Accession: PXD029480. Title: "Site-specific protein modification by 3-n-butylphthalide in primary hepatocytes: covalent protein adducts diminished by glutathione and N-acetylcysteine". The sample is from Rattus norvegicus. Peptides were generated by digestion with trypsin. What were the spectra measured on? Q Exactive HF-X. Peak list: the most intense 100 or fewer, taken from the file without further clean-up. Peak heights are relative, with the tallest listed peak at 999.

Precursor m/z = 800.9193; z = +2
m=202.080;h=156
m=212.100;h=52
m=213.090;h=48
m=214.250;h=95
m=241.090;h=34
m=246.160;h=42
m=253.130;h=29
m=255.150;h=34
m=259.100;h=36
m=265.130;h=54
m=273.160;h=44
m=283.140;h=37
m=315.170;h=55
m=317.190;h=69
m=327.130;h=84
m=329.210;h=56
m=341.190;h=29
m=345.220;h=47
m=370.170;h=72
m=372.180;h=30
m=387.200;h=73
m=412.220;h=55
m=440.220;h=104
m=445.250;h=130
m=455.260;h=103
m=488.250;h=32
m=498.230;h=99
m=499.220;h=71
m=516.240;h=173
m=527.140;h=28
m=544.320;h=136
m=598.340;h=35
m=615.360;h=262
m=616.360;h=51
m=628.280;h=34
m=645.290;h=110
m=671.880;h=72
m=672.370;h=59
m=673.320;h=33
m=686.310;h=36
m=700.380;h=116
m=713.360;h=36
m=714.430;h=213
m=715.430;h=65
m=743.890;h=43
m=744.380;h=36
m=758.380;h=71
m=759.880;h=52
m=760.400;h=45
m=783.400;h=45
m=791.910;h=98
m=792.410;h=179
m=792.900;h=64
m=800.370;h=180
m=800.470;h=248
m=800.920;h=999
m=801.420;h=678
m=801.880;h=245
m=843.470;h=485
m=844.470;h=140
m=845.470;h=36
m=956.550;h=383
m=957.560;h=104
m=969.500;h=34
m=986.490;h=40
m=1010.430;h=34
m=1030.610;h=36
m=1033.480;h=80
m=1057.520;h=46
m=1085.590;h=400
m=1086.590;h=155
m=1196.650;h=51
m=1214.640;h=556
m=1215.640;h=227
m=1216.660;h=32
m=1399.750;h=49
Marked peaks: 246.160 (y2), 317.190 (y3), 445.250 (y4), 544.320 (y5), 615.360 (y6), 714.430 (y7), 843.470 (y8), 956.550 (y9), 1085.590 (y10), 1214.640 (y11), 671.880 (y12^2), 1399.750 (y13), 700.380 (y13^2), 743.890 (y14^2), 202.080 (b2), 259.100 (b3), 387.200 (b4), 516.240 (b5), 645.290 (b6), 758.380 (b7), 986.490 (b9), 1057.520 (b10), 598.340 (y6-17), 1196.650 (y11-18), 241.090 (b3-18), 370.170 (b4-17), 498.230 (b5-18), 499.220 (b5-17), 488.250 (a5), 791.910 (precursor-18^2), 792.410 (precursor-17^2), 800.920 (precursor^2), 372.180 (int. EEI), 616.360 (y6+i), 715.430 (y7+i), 801.420 (precursor^2+i), 844.470 (y8+i), 845.470 (y8+2i), 957.560 (y9+i), 1086.590 (y10+i), 1215.640 (y11+i)
Matches:
1) NSGKEEIEVAVQAAR: 99%
Modifications: none; Calculated mass: 1599.8216 Da; Explained intensity: 75%; Cleavages seen: 13 of 14; Neutral mass: 1599.824 Da; Cleavage: one end was not made by the enzyme; Order not shown by the fragments: A14-R15